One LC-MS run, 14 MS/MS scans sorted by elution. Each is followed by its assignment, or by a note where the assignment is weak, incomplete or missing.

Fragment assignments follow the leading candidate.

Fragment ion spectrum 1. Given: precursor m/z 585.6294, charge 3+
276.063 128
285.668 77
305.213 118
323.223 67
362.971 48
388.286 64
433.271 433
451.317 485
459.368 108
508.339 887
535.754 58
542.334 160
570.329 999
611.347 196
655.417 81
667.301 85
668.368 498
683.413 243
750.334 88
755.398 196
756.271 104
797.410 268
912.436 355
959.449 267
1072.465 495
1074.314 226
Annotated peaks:
m/z 451.317: y1 +K(+304.21)
m/z 508.339: y2 +G
m/z 668.368: y3 +C(+57.02)
m/z 797.410: y4 +E
m/z 912.436: y5 +D
m/z 1072.465: y6 +C(+57.02)
m/z 433.271: b1 +(+304.21)-Q
m/z 570.329: b2 +H
m/z 285.668: b2++
m/z 683.413: b3 +I
m/z 542.334: a2
m/z 655.417: a3
m/z 276.063: internal-C(+57.02)D
m/z 305.213: tag ion
Leading candidate: (+304.21)-QHIC(+57.02)DEC(+57.02)GK(+304.21)
Assignment confidence: almost certain, 99%
Lower-ranked matches: none

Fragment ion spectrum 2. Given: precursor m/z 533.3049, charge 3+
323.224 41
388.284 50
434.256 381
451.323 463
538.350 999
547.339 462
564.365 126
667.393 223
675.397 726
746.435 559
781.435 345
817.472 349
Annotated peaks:
m/z 451.323: y1 +K(+304.21)
m/z 538.350: y2 +S
m/z 667.393: y3 +E
m/z 781.435: y4 +N
m/z 434.256: b1 +(+304.21)-E
m/z 547.339: b2 +L
m/z 675.397: b3 +Q
m/z 746.435: b4 +A
m/z 817.472: b5 +A
Leading candidate: (+304.21)-ELQAANESK(+304.21)
Assignment confidence: almost certain, 99%
Lower-ranked matches: none

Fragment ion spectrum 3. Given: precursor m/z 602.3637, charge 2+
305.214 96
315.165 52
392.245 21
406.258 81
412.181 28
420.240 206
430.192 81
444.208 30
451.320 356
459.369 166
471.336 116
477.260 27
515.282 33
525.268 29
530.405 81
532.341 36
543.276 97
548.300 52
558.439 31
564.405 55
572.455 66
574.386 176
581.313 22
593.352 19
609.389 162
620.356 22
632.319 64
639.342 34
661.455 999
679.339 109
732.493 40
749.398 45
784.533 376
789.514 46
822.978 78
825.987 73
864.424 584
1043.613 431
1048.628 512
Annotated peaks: no assignments
Leading candidate: no reliable match

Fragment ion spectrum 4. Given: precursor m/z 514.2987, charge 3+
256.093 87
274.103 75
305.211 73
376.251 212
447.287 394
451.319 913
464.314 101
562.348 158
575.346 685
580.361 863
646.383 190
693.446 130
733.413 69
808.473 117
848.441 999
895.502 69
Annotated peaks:
m/z 451.319: y1 +K(+304.21)
m/z 580.361: y2 +E
m/z 693.446: y3 +L
m/z 808.473: y4 +D
m/z 895.502: y5 +S
m/z 376.251: b1 +(+304.21)-A
m/z 447.287: b2 +A
m/z 575.346: b3 +Q
m/z 646.383: b4 +A
m/z 733.413: b5 +S
m/z 848.441: b6 +D
m/z 562.348: y2-H2O
m/z 256.093: internal-ASD-H2O
m/z 274.103: internal-ASD
m/z 305.211: tag ion
Leading candidate: (+304.21)-AAQASDLEK(+304.21)
Assignment confidence: almost certain, 99%
Lower-ranked matches: none

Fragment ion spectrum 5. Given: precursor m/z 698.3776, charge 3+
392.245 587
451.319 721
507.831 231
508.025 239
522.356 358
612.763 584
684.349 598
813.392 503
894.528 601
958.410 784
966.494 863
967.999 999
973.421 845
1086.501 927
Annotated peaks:
m/z 451.319: y1 +K(+304.21)
m/z 522.356: y2 +A
m/z 894.528: y5 +ESR
m/z 392.245: b1 +(+304.21)-S
m/z 684.349: b3 +YE
m/z 813.392: b4 +E
m/z 973.421: b5 +C(+57.02)
m/z 1086.501: b6 +I
Leading candidate: (+304.21)-SYEEC(+57.02)IIESRAK(+304.21)
Assignment confidence: almost certain, 99%
Lower-ranked matches: none

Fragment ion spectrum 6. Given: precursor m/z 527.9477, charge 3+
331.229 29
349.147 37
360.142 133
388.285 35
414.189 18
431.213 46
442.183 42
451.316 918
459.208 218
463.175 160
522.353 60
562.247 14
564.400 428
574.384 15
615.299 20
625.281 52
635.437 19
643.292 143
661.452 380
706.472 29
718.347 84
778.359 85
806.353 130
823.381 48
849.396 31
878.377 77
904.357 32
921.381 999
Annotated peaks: no assignments
Leading candidate: no reliable match

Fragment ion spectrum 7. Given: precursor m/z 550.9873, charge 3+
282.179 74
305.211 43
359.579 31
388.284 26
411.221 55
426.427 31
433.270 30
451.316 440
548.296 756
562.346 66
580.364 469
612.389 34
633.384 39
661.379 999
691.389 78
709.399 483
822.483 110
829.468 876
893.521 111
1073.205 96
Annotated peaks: no assignments
Leading candidate: not identified

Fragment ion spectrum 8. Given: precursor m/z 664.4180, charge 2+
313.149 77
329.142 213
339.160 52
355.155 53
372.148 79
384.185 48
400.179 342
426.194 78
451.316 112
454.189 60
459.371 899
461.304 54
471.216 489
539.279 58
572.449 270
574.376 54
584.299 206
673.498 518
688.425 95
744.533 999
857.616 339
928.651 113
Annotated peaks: no assignments
Leading candidate: no reliable match

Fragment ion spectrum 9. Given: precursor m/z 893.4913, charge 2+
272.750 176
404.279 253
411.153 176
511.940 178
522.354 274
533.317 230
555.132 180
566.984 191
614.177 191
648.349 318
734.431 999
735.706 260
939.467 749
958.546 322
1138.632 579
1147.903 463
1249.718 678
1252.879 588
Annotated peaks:
m/z 522.354: y2 +AK(+304.21)
m/z 734.431: y4 +PD
m/z 1138.632: y7 +YQL
m/z 404.279: b1 +(+304.21)-V
m/z 533.317: b2 +E
m/z 648.349: b3 +D
m/z 939.467: b5 +YQ
m/z 958.546: y6-NH3
Leading candidate: (+304.21)-VEDYQLPDAK(+304.21)
Assignment confidence: highly likely, 90%
Lower-ranked matches: none

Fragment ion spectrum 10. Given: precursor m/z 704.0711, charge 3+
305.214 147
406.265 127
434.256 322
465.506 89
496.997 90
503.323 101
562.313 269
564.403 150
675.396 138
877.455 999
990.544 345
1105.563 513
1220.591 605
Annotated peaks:
m/z 564.403: y2 +K(+304.21)L
m/z 503.323: y6++
m/z 434.256: b1 +(+304.21)-E
m/z 562.313: b2 +Q
m/z 675.396: b3 +I
m/z 877.455: b5 +SD
m/z 990.544: b6 +I
m/z 1105.563: b7 +D
m/z 1220.591: b8 +D
m/z 305.214: tag ion
Leading candidate: (+304.21)-EQISDIDDAVRK(+304.21)L
Assignment confidence: almost certain, 99%
Lower-ranked matches: none

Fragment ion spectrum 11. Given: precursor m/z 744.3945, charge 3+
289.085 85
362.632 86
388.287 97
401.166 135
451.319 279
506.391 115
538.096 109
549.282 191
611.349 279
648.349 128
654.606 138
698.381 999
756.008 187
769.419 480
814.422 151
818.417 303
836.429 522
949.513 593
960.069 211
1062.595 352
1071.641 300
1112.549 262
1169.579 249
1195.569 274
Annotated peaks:
m/z 451.319: y1 +K(+304.21)
m/z 611.349: y2 +C(+57.02)
m/z 698.381: y3 +S
m/z 769.419: y4 +A
m/z 1112.549: y7 +DDL
m/z 1169.579: y8 +G
m/z 549.282: b2 +(+304.21)-ED
m/z 648.349: b3 +V
m/z 836.429: b5 +ST
m/z 949.513: b6 +L
m/z 1062.595: b7 +I
m/z 818.417: b5-H2O
m/z 401.166: internal-IGDD
Leading candidate: (+304.21)-EDVSTLIGDDLASC(+57.02)K(+304.21)
Assignment confidence: almost certain, 99%
Lower-ranked matches: none

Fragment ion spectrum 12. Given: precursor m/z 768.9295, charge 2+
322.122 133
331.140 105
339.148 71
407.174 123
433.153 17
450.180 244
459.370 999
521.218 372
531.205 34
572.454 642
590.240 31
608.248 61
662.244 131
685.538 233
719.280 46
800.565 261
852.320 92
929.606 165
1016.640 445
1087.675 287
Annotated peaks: no assignments
Leading candidate: unidentified

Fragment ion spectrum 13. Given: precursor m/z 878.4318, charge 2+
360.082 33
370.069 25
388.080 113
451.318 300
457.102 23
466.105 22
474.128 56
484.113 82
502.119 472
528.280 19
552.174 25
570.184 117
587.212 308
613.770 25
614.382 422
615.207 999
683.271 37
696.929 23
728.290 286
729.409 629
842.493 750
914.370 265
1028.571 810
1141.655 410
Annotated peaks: no assignments
Leading candidate: unknown

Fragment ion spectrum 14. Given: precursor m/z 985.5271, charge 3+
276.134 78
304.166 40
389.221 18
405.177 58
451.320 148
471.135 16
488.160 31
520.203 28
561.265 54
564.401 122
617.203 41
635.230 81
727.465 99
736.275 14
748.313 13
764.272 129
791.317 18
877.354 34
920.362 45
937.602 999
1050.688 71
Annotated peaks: no assignments
Leading candidate: not identified

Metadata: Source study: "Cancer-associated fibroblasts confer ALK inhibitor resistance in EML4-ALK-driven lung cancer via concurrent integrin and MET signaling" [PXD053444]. Taxonomy: Homo sapiens. Urea lysis, reduction/alkylation, Lys-C digestion, TMTpro 16-plex labelling, pooling, high-pH reversed-phase fractionation into 24 concatenated fractions; nanoLC C18 120-min gradient, Q Exactive HF-X, top-20 DDA. Sample conditions: run type: fraction series; extract: whole proteome (no phospho-enrichment); tmt channels: vehicle (DMSO) or ALK inhibitor (AL1), monoculture or coculture with fibroblasts, 4 replicates each; fraction: 10.